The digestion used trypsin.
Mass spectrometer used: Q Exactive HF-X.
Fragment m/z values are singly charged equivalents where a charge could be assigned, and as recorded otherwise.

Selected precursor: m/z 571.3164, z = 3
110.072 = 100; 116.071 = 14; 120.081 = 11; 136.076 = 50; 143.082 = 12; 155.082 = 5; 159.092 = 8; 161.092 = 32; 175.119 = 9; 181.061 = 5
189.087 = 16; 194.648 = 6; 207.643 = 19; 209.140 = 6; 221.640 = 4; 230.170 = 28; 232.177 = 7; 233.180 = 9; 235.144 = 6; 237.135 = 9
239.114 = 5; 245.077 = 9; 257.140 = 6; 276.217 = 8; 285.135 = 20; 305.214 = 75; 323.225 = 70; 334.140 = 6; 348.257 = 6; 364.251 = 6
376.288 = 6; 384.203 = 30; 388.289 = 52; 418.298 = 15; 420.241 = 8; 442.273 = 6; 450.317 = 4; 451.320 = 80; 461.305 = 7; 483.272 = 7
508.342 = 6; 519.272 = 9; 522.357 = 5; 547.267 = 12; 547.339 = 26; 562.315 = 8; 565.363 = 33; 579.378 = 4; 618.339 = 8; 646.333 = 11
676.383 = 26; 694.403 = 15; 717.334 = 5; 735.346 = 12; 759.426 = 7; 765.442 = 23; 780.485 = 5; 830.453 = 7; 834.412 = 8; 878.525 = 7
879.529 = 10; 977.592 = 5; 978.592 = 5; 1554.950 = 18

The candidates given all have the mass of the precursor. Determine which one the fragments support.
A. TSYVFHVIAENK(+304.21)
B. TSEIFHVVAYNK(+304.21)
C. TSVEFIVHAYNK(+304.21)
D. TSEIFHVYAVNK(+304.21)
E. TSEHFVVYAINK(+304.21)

A, which is TSYVFHVIAENK(+304.21). Matched b and y ion counts: 9 for A, 3 for B, 3 for C, 3 for D and 3 for E.

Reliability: 99%
Identified fragments:
110.072 immonium H
120.081 immonium F
136.076 immonium Y
161.092 a2
189.087 b2
209.140 internal HV-CO
237.135 internal HV
257.140 internal FH-CO
285.135 internal FH
305.214 cleaved tag
334.140 b3-H2O
384.203 internal VFH
451.320 y1
483.272 internal VFHV
547.267 internal YVFH
565.363 y2
694.403 y3
717.334 b6-H2O
735.346 b6
765.442 y4
834.412 b7
878.525 y5
977.592 y6
978.592 y6 13C